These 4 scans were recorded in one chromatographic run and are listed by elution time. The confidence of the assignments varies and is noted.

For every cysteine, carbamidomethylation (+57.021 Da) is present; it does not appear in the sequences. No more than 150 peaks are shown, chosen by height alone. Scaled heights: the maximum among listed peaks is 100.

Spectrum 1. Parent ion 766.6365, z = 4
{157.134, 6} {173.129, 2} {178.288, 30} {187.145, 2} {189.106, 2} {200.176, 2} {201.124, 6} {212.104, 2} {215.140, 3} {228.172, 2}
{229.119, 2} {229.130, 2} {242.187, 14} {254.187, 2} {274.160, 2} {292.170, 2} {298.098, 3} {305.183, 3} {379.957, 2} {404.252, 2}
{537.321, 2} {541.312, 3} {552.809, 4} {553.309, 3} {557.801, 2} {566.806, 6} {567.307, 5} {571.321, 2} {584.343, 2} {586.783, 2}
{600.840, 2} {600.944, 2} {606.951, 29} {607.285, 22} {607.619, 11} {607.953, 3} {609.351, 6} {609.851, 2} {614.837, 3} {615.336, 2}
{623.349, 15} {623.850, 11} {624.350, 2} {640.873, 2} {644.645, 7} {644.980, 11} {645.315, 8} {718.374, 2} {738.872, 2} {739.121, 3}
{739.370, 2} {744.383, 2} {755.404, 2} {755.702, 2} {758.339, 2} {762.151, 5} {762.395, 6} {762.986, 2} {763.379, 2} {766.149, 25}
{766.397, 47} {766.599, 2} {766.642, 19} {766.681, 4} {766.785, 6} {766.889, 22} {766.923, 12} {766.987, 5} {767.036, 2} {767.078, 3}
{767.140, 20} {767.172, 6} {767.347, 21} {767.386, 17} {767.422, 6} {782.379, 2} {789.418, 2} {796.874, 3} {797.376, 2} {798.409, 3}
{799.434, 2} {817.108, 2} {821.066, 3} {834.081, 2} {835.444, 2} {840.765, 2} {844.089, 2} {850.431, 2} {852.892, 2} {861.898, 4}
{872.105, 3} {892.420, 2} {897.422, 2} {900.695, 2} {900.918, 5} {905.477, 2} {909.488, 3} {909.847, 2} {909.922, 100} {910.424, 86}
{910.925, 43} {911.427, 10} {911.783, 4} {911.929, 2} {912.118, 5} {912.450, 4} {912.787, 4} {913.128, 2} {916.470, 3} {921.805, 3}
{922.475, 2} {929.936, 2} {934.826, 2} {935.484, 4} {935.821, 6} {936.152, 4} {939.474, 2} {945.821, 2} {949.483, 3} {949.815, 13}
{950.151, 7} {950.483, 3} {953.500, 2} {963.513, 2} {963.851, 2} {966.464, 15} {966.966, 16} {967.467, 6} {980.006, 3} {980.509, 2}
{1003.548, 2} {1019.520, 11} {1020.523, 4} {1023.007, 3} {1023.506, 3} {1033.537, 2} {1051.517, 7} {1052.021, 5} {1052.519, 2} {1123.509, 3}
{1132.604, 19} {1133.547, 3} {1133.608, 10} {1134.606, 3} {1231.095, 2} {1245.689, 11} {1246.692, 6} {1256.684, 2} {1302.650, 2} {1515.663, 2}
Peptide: VKNELSQYGILPEEW[+31.9898]GGESQFVHVSAK (less likely)
Precursor neutral mass: 3062.517 Da
Peak assignments:
  909.922 y16++
  910.424 y16++ iso1
  910.925 y16++ iso2
  606.951 y16+++
  607.285 y16+++ iso1
  1132.604 b10
  966.966 y17++ iso1
  623.349 b11++
  966.464 y17++
  1019.520 b9
  623.850 b11++ iso1
  607.619 y16+++ iso2
  644.980 y17+++ iso1
  1245.689 b11
  911.427 y16++ iso3
  1133.608 b10 iso1
  645.315 y17+++ iso2
  1051.517 y19++
  644.645 y17+++
  201.124 y2-NH3
  967.467 y17++ iso2
  566.806 b10++
  1246.692 b11 iso1
  567.307 b10++ iso1
  900.918 y16-H2O++
  1052.021 y19++ iso1
  1020.523 b9 iso1
  614.837 b11-NH3++
  1134.606 b10 iso2
  305.183 y3
  541.312 y5
  1023.007 y18++
  607.953 y16+++ iso3
  796.874 y14++
  1023.506 y18++ iso1
  557.801 b10-H2O++
  200.176 a2
  797.376 y14++ iso1
  1052.519 y19++ iso2
  624.350 b11++ iso2
  755.702 y20+++
  799.434 b7
  228.172 b2
  404.252 y4
  615.336 b11-NH3++ iso1
  584.343 b5

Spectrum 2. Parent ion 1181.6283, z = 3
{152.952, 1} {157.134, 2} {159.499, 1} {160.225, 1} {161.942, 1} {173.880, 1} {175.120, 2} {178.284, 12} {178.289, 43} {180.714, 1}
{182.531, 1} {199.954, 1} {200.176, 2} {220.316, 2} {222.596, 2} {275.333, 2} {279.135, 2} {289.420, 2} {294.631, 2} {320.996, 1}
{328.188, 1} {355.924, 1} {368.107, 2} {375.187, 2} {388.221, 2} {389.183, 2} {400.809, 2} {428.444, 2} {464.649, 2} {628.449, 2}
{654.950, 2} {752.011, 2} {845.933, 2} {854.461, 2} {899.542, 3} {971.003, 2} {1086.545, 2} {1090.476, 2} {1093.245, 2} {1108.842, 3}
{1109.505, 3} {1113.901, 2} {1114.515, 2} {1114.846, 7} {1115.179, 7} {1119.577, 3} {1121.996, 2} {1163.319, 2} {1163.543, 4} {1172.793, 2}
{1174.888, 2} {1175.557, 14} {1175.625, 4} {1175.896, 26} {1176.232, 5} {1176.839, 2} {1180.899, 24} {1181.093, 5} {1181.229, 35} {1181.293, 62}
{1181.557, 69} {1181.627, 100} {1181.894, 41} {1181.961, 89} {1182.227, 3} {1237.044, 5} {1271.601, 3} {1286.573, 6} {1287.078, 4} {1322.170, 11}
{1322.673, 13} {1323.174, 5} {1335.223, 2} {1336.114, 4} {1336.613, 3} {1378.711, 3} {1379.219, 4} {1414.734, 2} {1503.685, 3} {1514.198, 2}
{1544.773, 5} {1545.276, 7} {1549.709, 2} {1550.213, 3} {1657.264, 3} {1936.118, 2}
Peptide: KILVTCALPYANGSIHLGHMLEHIQADVWVR selected as M+1 (about even)
Precursor neutral mass: 3541.863 Da (M+1 peak)
Peak assignments:
  1181.627 prec+++ iso1
  1181.961 prec+++ iso2
  1181.293 prec+++
  1322.673 y23++ iso1
  1322.170 y23++
  1545.276 y27++ iso1
  1323.174 y23++ iso2
  1544.773 y27++
  1175.625 prec-NH3+++
  1379.219 y24++ iso1
  899.542 b8
  1378.711 y24++
  845.933 y14++
  1335.223 b24++
  175.120 y1
  971.003 y16++

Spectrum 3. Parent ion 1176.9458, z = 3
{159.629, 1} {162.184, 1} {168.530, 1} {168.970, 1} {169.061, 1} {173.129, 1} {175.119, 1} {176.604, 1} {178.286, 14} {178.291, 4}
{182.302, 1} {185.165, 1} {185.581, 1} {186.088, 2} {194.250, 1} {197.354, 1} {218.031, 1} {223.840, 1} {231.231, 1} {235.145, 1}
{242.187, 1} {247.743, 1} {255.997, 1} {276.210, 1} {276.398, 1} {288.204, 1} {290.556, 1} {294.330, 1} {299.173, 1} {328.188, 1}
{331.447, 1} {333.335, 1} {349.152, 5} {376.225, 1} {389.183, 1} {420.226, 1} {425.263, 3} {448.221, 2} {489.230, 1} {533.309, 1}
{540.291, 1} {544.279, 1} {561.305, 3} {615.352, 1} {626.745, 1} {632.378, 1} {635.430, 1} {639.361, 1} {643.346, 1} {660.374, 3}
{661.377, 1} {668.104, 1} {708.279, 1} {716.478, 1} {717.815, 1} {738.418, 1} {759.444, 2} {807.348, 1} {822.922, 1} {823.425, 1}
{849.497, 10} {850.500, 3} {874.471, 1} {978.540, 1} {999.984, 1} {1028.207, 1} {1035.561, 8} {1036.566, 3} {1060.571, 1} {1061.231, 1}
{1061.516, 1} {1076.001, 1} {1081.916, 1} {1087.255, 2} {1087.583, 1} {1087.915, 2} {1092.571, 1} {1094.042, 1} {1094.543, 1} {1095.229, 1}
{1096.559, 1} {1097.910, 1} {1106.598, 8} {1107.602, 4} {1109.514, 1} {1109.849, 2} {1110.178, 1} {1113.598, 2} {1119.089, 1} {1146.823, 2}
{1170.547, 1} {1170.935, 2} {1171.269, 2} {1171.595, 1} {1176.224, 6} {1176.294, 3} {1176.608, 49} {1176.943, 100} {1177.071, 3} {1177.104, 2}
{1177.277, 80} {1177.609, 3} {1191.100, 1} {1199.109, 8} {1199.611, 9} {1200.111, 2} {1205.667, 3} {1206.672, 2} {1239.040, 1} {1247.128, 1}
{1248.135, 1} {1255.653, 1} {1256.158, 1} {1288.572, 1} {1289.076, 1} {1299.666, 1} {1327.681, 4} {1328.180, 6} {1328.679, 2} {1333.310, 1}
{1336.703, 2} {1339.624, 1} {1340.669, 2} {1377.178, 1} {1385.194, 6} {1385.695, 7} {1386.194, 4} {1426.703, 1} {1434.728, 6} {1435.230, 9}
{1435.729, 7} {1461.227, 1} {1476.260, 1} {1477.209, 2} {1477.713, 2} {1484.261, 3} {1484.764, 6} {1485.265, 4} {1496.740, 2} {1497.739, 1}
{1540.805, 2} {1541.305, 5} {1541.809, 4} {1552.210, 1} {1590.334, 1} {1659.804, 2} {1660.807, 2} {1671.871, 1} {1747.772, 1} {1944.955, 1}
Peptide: GQYVLVVDGSIPLKDNGIYCMVAGEPIVDHIR selected as M+1 (almost certain)
Cleavages seen: 23 of 31
Precursor neutral mass: 3527.816 Da (M+1 peak)
Residues whose order the peaks leave open: G1-Q2, G9-S10, P12-L13, K14-I18, P26-I27
Peak assignments:
  1176.943 prec+++ iso1
  1177.277 prec+++ iso2
  1176.608 prec+++
  849.497 y7
  1199.611 y21++ iso1
  1435.230 y26++ iso1
  1106.598 y10
  1199.109 y21++
  1035.561 y9
  1385.695 y25++ iso1
  1435.729 y26++ iso2
  1434.728 y26++
  1484.764 y27++ iso1
  1328.180 y24++ iso1
  1385.194 y25++
  349.152 b3
  1541.305 y28++ iso1
  1327.681 y24++
  1541.809 y28++ iso2
  1485.265 y27++ iso2
  1386.194 y25++ iso2
  1107.602 y10 iso1
  1177.609 prec+++ iso3
  660.374 b6
  1484.261 y27++
  1205.667 y11
  425.263 y3
  850.500 y7 iso1
  1036.566 y9 iso1
  561.305 b5
  1328.679 y24++ iso2
  1170.935 prec-NH3+++
  1200.111 y21++ iso2
  448.221 b4
  186.088 b2
  1171.269 prec-NH3+++ iso1
  1659.804 y14
  1496.740 y13
  1540.805 y28++
  1660.807 y14 iso1
  1336.703 y12
  1113.598 b11-H2O
  1206.672 y11 iso1
  759.444 b7
  643.346 b6-NH3
  540.291 y4
  1171.595 prec-NH3+++ iso2
  175.119 y1
  978.540 y8
  1247.128 b23++
  639.361 y5
  632.378 a6
  376.225 int YVL
  1590.334 y29++
  1255.653 y22++
  1094.042 y19++
  242.187 int LK
  1094.543 y19++ iso1
  1671.871 y30++
  1256.158 y22++ iso1
  874.471 b8
  1096.559 b20++
  661.377 b6 iso1
  420.226 a4
  533.309 a5
  169.061 b2-NH3
  544.279 b5-NH3
  1497.739 y13 iso1
  288.204 y2
  328.188 int IVD

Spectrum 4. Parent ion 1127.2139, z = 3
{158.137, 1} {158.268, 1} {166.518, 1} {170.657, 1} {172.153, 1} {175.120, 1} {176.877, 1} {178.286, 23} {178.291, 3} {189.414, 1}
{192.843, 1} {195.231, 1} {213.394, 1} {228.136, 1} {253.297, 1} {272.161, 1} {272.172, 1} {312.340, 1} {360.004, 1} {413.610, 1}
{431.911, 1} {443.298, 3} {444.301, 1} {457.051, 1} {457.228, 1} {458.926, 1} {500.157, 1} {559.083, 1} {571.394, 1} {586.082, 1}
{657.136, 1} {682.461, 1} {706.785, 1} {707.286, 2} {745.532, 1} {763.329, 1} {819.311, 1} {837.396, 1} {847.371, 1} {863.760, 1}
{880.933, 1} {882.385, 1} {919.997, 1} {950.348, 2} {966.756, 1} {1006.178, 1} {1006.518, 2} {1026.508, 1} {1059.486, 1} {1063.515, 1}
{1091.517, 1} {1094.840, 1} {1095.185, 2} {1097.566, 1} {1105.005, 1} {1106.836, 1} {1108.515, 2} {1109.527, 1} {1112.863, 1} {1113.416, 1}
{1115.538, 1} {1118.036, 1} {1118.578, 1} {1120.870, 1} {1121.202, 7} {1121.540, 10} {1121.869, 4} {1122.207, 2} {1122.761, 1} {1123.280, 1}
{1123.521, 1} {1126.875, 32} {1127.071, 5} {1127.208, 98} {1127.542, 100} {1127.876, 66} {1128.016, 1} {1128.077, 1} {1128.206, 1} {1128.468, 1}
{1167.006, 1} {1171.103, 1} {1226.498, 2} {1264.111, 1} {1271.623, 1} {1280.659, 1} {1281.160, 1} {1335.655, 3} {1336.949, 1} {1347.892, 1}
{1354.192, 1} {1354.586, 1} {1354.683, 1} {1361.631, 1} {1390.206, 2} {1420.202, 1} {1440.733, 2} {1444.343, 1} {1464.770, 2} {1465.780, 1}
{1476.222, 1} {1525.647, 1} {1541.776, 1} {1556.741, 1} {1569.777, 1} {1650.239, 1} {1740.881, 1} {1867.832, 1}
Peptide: CSDHTAFMYLGELIEFSNTDDLFTKPAKK selected as M+1 (highly likely)
Cleavages seen: 13 of 28
Precursor neutral mass: 3378.620 Da (M+1 peak)
Residues whose order the peaks leave open: C1-D3, T5-A6, G11-E12, E15-F16, S17-T24, P26-K29
Peak assignments:
  1127.542 prec+++ iso2
  1127.208 prec+++ iso1
  1127.876 prec+++ iso3
  1126.875 prec+++
  1121.540 prec-NH3+++ iso1
  1121.202 prec-NH3+++
  1121.869 prec-NH3+++ iso2
  443.298 y4
  1122.207 prec-NH3+++ iso3
  950.348 b8
  1464.770 y13
  707.286 b12++ iso1
  1006.518 y26+++ iso1
  1226.498 b10
  1120.870 prec-H2O+++
  1465.780 y13 iso1
  819.311 b7
  1525.647 b13
  1280.659 y22++
  1113.416 b9
  1740.881 y15
  1006.178 y26+++
  763.329 b13++
  1354.192 y23++
  1354.683 y23++ iso1
  706.785 b12++
  500.157 b4
  1281.160 y22++ iso1
  444.301 y4 iso1
  571.394 y5

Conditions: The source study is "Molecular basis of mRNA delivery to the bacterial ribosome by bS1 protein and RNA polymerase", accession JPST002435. In terms of species, the sample is from Escherichia coli. The protease used was trypsin. The measurements used Orbitrap Fusion Lumos as the mass spectrometer and HCD for fragmentation.